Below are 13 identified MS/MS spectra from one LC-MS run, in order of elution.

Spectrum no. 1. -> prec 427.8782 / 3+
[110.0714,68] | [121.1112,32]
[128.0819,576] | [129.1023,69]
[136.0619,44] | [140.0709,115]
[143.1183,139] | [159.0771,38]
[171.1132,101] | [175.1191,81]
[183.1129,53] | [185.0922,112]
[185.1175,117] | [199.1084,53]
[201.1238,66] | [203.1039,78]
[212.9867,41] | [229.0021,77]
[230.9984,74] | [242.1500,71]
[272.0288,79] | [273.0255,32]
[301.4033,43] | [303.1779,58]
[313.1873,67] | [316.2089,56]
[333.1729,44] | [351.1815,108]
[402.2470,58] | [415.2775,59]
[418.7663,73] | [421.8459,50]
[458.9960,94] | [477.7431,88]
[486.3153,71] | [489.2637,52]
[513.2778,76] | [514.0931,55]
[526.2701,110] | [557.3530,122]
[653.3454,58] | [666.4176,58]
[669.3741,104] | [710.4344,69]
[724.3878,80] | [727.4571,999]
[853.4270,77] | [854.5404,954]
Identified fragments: y1 +R (175.12); y2 +Q (303.18); y3 +V (402.25); y5 +NH (653.35); y6 +A (724.39); y7 +E (853.43); y8++ +T (477.74); y9++ +P (526.27); y9+++ (351.18); a2 (203.10); Imm-H (110.07)
Proposed sequence: ETPTEANHVQR
Match confidence: very likely
Elemental formula: C52H84N18O20
Monoisotopic mass: 1280.6109 Da
From protein: Sodium/hydrogen exchanger 9B2 (SLC9B2, Q86UD5)
Measured neutral mass: 1280.613 Da

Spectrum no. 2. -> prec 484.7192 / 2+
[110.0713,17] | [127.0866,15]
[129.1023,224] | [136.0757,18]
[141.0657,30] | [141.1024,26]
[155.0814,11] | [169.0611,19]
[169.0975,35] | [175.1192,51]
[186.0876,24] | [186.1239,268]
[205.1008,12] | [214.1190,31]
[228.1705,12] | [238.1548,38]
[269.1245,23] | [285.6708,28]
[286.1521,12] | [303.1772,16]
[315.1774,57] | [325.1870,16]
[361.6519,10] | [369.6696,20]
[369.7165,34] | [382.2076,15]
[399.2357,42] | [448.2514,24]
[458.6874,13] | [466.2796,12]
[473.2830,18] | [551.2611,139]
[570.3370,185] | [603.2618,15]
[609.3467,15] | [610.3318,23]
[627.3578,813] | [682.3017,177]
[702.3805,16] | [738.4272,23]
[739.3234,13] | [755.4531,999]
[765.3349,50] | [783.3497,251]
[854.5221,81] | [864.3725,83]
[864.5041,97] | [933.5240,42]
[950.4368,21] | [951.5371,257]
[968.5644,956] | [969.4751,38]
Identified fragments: y1 +R (175.12); y4 +ATT (448.25); y5 +C (551.26); y6 +M (682.30); y7 +T (783.35); b2 +NA (186.09); y7-H2O (765.33); b2-NH3 (169.06); b3-H2O (269.12)
Proposed sequence: NATMCATTR
Match confidence: very likely
Elemental formula: C36H65N13O14S2
Monoisotopic mass: 967.4215 Da
From protein: Serine--tRNA ligase, cytoplasmic (SARS1, P49591)
Measured neutral mass: 967.424 Da
Apparently also in the isolation window: NVKGPGLQR (2+), giving b2 (214.12); y2 (303.18); b4 (399.24); y4 (473.28); y5 (570.34); y6 (627.36); y7 (755.45); y8 (854.52)

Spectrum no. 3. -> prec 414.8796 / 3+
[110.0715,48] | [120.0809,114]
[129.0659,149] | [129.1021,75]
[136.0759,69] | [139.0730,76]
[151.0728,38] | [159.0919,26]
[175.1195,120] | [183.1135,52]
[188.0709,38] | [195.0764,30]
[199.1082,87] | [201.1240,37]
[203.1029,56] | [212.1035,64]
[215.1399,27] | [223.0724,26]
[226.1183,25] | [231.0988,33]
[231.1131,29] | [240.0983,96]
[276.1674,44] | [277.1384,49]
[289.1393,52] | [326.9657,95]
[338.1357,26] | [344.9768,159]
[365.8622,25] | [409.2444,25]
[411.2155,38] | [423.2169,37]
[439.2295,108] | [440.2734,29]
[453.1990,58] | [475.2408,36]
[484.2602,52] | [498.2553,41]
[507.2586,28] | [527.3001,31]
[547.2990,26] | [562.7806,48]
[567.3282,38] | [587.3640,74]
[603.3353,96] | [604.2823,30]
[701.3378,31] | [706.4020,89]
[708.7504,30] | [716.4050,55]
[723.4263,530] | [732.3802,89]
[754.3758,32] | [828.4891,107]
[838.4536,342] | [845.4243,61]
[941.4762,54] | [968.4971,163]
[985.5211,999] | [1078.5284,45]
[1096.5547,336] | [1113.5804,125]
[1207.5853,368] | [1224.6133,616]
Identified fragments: y1 +R (175.12); y2 +T (276.17); y3 +Y (439.23); y4 +K (567.33); y5 +R (723.43); y6 +D (838.45); y7 +F (985.52); y8 +Q (1113.58); y5-NH3 (706.40); y6-NH3++ (411.22); y7-NH3 (968.50); y7-H2O++ (484.26); y8-NH3 (1096.55); b2-H2O (240.10); FDRK internal (547.30); Imm-F (120.08); Imm-Y (136.08)
Proposed sequence: EQFDRKYTR
Match confidence: near certain
Elemental formula: C54H83N17O17
Monoisotopic mass: 1241.6153 Da
From protein: Serpin B8 (SERPINB8, P50452)
Measured neutral mass: 1241.617 Da

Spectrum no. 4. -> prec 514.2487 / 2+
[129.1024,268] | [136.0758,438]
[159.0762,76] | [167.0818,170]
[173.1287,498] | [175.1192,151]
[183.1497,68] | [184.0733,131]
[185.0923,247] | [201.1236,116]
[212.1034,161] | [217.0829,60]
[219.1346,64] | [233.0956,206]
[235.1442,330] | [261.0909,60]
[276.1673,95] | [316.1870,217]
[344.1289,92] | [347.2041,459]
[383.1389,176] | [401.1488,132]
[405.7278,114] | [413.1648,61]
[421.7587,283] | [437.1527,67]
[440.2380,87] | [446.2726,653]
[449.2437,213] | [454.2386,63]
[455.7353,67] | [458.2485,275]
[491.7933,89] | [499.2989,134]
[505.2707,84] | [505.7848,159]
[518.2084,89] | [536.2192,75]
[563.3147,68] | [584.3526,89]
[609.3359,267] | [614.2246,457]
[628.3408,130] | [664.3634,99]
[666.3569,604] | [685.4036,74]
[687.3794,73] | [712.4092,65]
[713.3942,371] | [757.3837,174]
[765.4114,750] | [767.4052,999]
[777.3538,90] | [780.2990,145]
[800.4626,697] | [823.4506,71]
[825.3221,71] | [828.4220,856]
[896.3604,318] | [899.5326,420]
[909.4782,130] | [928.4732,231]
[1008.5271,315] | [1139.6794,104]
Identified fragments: y1 +R (175.12); y2 +T (276.17); y3 +A (347.20); y4 +V (446.27); y5 +Y (609.34); y6 +G (666.36); y7 +T (767.41); b2 +EM (261.09); b3-H2O (344.13); b4-H2O (401.15); a2 (233.10); Imm-Y (136.08)
Proposed sequence: EMTGYVATR
Match confidence: near certain
Elemental formula: C43H70N12O15S
Monoisotopic mass: 1026.4804 Da
Measured neutral mass: 1026.483 Da

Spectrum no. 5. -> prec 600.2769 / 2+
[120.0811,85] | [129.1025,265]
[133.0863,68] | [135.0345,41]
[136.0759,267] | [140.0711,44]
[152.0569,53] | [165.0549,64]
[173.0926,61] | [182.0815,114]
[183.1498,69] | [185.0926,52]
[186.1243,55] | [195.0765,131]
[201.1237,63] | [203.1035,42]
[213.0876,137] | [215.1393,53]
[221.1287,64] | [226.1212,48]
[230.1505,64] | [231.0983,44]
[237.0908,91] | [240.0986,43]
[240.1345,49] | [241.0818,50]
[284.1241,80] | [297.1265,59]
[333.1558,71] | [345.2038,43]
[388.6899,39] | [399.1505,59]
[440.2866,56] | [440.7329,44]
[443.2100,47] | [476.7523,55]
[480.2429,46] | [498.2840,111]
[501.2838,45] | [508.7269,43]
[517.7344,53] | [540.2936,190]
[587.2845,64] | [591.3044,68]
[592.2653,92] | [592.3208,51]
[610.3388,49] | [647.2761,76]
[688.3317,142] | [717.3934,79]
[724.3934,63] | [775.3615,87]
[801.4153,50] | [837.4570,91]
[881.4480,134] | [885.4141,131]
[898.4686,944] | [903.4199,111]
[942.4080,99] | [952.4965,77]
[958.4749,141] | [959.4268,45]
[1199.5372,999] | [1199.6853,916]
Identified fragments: y2 +MF (297.13); y7 (942.41); b5 (647.28); b6 +K (775.36); b7 +Q (903.42); b8++ +M (517.73); b2-H2O (240.13); b7-H2O (885.41); b7-H2O++ (443.21); b8-H2O++ (508.73); a2 (230.15); precursor (1199.54); Imm-F (120.08)
Proposed sequence: KEEEMKQMF
Match confidence: very likely
Elemental formula: C51H82N12O17S2
Monoisotopic mass: 1198.5362 Da
From protein: Septin-10 (SEPTIN10, Q9P0V9)
Measured neutral mass: 1198.539 Da

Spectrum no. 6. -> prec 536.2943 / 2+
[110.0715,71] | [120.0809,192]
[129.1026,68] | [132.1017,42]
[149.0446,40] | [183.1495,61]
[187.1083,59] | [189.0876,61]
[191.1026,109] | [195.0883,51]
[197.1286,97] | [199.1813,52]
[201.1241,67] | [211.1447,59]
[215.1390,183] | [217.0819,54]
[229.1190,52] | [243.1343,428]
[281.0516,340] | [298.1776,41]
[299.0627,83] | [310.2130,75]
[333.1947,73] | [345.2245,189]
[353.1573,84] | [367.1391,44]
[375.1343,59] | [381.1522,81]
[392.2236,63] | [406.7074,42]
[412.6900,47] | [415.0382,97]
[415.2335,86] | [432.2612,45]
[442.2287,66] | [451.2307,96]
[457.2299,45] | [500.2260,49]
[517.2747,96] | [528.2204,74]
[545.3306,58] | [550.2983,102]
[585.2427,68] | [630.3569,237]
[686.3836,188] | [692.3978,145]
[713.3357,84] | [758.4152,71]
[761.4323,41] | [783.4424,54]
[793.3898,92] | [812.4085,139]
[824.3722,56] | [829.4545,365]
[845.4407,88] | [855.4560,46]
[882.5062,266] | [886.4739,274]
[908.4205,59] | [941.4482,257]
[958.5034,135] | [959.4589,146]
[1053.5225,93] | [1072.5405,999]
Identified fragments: y3 +VRA (345.22); y5 +GD (517.27); y6 +L (630.36); y7 +Q (758.42); y8 +A (829.45); y8++ (415.23); y9 +E (958.50); b2 +IE (243.13); b4 +AQ (442.23); a2 (215.14)
Proposed sequence: IEAQLGDVRA
Match confidence: near certain
Elemental formula: C45H78N14O16
Monoisotopic mass: 1070.5720 Da
From protein: Keratin, type I cytoskeletal 19 (KRT19, P08727)
Measured neutral mass: 1070.574 Da
Apparently also in the isolation window: GEGHFGKVEL (2+), giving y1 (132.10); b4 (381.15); b5 (528.22); y5 (545.33); b6 (585.24); y6 (692.40); b7 (713.34); b8 (812.41); y8 (886.47); b9 (941.45)

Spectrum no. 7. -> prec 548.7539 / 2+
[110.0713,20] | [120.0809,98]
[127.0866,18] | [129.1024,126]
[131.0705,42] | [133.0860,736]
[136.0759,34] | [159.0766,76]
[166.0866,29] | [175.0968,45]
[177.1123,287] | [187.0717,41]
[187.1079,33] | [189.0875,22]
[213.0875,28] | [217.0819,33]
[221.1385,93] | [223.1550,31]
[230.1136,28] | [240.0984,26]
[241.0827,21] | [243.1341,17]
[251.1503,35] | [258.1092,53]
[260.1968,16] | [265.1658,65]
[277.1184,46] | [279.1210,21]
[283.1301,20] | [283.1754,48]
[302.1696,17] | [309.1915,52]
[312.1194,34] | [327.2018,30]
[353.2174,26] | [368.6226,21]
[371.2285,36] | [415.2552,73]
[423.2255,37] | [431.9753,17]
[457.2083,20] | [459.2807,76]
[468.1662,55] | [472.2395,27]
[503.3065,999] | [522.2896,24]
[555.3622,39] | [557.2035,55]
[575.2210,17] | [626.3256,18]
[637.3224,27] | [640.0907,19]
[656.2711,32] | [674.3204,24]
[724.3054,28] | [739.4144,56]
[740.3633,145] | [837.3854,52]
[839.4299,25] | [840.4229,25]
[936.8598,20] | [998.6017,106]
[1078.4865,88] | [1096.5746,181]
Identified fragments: y1 +F (166.09); y3 +KE (423.23); y4 +V (522.29); y5 +D (637.32); b2 +QE (258.11); b5 +AMD (575.22); y2-H2O (277.12); b2-H2O (240.10); b2-NH3 (241.08); b3-NH3 (312.12); b5-H2O (557.20); b6-H2O (656.27); b8-H2O++ (457.21); a2 (230.11); Imm-F (120.08)
Proposed sequence: QEAMDVKEF
Match confidence: very likely
Elemental formula: C47H73N11O17S
Monoisotopic mass: 1095.4907 Da
From protein: Enhancer of polycomb homolog 1 (EPC1, Q9H2F5)
Measured neutral mass: 1095.493 Da

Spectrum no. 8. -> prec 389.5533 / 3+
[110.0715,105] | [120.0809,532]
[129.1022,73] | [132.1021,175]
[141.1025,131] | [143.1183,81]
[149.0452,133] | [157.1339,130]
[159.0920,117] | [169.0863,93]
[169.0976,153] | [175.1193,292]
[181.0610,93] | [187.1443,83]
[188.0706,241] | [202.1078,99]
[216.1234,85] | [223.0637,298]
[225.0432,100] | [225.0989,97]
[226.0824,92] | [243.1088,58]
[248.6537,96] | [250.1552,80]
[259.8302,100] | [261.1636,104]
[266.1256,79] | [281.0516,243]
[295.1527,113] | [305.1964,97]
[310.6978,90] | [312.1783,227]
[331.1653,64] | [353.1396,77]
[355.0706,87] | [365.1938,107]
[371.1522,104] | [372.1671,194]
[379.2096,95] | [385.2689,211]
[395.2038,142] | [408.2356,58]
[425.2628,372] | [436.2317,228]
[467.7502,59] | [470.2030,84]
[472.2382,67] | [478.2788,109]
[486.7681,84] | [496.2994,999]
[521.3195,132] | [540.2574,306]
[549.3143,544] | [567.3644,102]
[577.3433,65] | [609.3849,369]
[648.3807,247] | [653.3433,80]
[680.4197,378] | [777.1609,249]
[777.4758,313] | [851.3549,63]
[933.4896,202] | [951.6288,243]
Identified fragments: y1 +R (175.12); y2 +H (312.18); y3 +I (425.26); y4 +A (496.30); y4++ (248.65); y5 +I (609.38); y5++ (305.20); y6 +A (680.42); y7 +P (777.48); y7+++ (259.83); b2 +QN (243.11); y2-NH3 (295.15); y3-NH3 (408.24); b2-H2O (225.10); b2-NH3 (226.08); b3-H2O (372.17); b4-NH3 (470.20); b5-H2O (540.26); b6-H2O (653.34); PA-CO internal (141.10); PA internal (169.10); Imm-H (110.07); Imm-F (120.08)
Proposed sequence: QNFPAIAIHR
Match confidence: near certain
Elemental formula: C53H83N17O13
Monoisotopic mass: 1165.6356 Da
Measured neutral mass: 1165.638 Da

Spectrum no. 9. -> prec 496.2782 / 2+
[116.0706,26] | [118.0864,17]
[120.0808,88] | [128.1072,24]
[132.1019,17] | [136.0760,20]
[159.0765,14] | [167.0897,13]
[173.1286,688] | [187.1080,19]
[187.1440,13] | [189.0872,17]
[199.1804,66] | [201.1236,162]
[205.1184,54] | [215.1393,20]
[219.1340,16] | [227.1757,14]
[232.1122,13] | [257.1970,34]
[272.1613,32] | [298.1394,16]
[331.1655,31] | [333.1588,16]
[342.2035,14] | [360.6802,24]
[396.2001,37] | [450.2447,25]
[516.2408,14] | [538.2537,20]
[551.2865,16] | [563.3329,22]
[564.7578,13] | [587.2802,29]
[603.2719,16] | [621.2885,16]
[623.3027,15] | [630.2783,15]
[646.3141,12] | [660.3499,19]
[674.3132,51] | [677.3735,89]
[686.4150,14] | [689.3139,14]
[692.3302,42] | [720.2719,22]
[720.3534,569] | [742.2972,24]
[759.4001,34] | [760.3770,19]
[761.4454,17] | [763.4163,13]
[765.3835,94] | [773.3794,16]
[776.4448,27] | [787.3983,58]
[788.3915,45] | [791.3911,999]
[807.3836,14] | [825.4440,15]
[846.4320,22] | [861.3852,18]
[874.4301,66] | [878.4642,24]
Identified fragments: y1 +V (118.09); y2 +T (219.13); y5 +TCK (551.29); y7 +DV (765.38); y8 +L (878.46); b2 +LL (227.18); b3 +D (342.20); y2-H2O (201.12); a2 (199.18)
Proposed sequence: LLDVTCKTV
Match confidence: very likely
Elemental formula: C43H78N10O14S
Monoisotopic mass: 990.5420 Da
From protein: S-phase kinase-associated protein 1 (SKP1, P63208)
Measured neutral mass: 990.542 Da

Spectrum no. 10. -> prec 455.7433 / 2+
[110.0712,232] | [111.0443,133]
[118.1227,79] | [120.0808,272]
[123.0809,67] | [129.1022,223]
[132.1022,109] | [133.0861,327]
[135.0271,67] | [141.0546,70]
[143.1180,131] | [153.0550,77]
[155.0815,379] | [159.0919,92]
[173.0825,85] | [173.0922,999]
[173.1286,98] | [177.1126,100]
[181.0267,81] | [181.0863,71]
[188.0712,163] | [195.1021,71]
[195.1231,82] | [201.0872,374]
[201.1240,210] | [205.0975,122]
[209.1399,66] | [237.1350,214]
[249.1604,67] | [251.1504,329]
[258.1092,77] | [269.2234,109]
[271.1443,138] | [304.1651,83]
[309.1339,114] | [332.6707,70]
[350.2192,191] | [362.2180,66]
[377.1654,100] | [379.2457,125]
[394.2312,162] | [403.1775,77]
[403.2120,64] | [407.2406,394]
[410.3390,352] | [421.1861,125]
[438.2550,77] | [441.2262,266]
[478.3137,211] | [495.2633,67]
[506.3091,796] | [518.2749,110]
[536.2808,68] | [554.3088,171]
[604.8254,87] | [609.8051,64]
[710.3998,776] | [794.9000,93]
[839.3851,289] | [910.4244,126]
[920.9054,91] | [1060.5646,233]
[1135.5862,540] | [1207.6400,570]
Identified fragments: y1 +W (205.10); y2 +V (304.17); y3 +H (441.23); y4 +L (554.31); y6 +GV (710.40); b2 +AE (201.09); b3 +G (258.11); a2 (173.09); VLH internal (350.22); GVLH internal (407.24); Imm-H (110.07); Imm-W (159.09)
Proposed sequence: AEGVLHVW
Match confidence: near certain
Elemental formula: C43H63N11O11
Monoisotopic mass: 909.4709 Da
From protein: Interferon gamma receptor 1 (IFNGR1, P15260)
Measured neutral mass: 909.472 Da

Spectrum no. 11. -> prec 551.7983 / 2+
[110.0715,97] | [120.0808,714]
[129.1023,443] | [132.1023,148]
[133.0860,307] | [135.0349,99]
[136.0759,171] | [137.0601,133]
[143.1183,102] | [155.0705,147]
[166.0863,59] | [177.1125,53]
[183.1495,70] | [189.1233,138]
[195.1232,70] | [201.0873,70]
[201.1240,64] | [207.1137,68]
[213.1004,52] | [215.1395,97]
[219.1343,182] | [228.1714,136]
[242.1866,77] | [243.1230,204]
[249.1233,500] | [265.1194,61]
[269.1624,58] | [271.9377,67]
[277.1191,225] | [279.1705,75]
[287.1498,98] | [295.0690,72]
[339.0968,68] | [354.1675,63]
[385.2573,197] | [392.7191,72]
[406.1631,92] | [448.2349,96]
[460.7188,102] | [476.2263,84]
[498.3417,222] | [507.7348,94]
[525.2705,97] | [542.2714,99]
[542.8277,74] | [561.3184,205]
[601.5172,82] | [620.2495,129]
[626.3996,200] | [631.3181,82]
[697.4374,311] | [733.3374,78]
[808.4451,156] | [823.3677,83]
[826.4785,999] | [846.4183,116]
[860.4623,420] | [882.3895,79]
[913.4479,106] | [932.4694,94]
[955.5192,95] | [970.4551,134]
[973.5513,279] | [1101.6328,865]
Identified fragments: y1 +L (132.10); y3 +PR (385.26); y4 +L (498.34); y5 +Q (626.40); y6 +A (697.44); y7 +E (826.48); y8 +E (955.52); b2 +FE (277.12); b3 +E (406.16); a2 (249.12); Imm-F (120.08)
Proposed sequence: FEEAQLPRL
Match confidence: near certain
Elemental formula: C50H79N13O15
Monoisotopic mass: 1101.5819 Da
From protein: Coiled-coil domain-containing protein 124 (CCDC124, Q96CT7)
Measured neutral mass: 1101.582 Da

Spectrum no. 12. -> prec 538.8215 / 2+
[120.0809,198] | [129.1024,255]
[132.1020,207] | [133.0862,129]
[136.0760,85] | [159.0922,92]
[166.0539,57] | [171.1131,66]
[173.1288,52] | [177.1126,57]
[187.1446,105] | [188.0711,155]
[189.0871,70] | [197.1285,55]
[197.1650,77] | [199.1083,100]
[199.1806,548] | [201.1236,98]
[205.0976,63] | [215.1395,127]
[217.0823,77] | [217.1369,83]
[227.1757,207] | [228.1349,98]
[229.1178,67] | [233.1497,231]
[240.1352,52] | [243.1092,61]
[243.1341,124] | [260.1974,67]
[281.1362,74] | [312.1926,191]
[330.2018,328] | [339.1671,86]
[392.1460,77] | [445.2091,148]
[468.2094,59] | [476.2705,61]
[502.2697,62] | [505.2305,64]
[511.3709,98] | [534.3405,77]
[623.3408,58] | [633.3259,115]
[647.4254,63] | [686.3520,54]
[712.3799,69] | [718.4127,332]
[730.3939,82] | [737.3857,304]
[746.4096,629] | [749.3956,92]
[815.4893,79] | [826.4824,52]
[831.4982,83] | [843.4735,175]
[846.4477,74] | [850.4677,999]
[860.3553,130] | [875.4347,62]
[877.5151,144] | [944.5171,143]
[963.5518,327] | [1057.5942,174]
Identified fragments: y1 +L (132.10); y2 +K (260.20); y4 +SE (476.27); y5 +F (623.34); y6 +N (737.39); y7 +L (850.47); y8 +L (963.55); b2 +IL (227.18); a2 (199.18); Imm-F (120.08)
Proposed sequence: ILLNFSEKL
Match confidence: near certain
Elemental formula: C51H85N11O14
Monoisotopic mass: 1075.6277 Da
From protein: FH2 domain-containing protein 1 (FHDC1, Q9C0D6)
Measured neutral mass: 1075.628 Da

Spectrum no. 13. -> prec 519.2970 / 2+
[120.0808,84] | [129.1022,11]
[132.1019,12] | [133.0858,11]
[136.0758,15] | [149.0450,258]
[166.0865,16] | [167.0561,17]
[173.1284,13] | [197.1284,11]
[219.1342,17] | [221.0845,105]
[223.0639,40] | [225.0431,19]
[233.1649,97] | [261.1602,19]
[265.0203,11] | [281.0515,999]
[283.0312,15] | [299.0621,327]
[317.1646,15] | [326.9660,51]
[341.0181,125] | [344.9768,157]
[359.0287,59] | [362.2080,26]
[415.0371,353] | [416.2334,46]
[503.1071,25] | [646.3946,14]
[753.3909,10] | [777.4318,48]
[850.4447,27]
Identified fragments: y1 +F (166.09); y3 +PV (362.21); y6 +GKV (646.39); y7 +M (777.43); b2 +FI (261.16); a2 (233.16); Imm-F (120.08)
Proposed sequence: FIMGKVPVF
Match confidence: very likely
Elemental formula: C52H80N10O10S
Monoisotopic mass: 1036.5780 Da
From protein: Protein EFR3 homolog A (EFR3A, Q14156)
Measured neutral mass: 1036.579 Da

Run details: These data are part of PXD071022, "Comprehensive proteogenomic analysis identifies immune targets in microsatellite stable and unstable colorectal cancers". This sample is of Homo sapiens origin. Sample conditions: material: primary tumor tissue (colon); clinical group: colorectal adenocarcinoma; extract: HLA class I peptides (W6/32 immunoprecipitation). The peptides were measured without protease digestion. Measured on Orbitrap Ascend.